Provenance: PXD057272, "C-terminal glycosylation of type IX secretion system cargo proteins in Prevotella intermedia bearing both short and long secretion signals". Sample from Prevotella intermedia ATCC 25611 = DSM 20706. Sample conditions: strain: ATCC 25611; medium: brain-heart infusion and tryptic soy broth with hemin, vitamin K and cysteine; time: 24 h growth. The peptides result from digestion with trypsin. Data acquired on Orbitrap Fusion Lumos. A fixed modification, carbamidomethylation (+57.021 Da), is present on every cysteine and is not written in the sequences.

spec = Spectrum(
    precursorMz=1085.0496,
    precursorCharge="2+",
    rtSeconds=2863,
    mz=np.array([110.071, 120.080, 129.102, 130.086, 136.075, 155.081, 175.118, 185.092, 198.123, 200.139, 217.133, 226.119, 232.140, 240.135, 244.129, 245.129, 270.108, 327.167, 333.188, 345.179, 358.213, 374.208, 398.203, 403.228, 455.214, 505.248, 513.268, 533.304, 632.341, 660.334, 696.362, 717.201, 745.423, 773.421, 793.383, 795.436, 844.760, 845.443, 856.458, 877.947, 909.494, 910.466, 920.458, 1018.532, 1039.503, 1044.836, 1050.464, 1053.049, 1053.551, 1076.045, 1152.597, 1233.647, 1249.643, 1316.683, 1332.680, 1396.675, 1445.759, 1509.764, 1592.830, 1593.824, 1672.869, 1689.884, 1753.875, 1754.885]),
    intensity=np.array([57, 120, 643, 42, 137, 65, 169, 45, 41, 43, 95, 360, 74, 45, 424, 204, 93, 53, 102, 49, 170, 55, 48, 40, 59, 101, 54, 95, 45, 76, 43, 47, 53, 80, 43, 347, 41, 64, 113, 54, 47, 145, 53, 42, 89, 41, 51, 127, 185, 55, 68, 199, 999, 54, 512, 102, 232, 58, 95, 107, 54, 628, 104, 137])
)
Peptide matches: not identified